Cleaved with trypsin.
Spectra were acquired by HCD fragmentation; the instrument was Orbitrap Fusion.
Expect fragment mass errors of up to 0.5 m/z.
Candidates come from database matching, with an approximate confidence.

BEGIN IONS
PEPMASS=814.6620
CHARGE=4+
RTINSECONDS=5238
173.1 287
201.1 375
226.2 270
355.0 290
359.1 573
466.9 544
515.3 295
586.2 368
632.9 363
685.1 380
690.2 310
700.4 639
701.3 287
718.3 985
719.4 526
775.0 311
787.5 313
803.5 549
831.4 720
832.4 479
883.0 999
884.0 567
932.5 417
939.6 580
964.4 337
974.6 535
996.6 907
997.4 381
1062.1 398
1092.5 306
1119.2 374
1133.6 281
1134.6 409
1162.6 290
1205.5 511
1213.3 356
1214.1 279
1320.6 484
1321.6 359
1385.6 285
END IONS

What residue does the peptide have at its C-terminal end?
Residue: lysine (K).

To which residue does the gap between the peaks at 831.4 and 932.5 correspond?
A difference of 101.1 is observed; it matches threonine (T), residue mass 101.0.

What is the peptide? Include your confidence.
{"RLIFSTITSNMNLSEEVDLEDYVARPDK": 0.99}

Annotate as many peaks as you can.
359.1 is y3+; 515.3 is y4+; 586.2 is y5+; 1092.5 is y9+; 1205.5 is y10+; 1320.6 is y11+; 883.0 is y15++; 939.6 is y16++; 996.6 is y17++; 1062.1 is y18++; 1119.2 is y19++; 1162.6 is y20++; 1213.3 is y21++; 718.3 is b6+; 831.4 is b7+; 932.5 is b8+; 466.9 is b8++; 1133.6 is b10+; 632.9 is b11++; 719.4 is b6+ 13C; 832.4 is b7+ 13C; 1321.6 is y11+ 13C

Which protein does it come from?
26S proteasome regulatory subunit 6B (psmc4.L, Q6PAD3), residues 344 to 371.

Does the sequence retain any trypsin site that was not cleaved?
Yes, 1: after R1.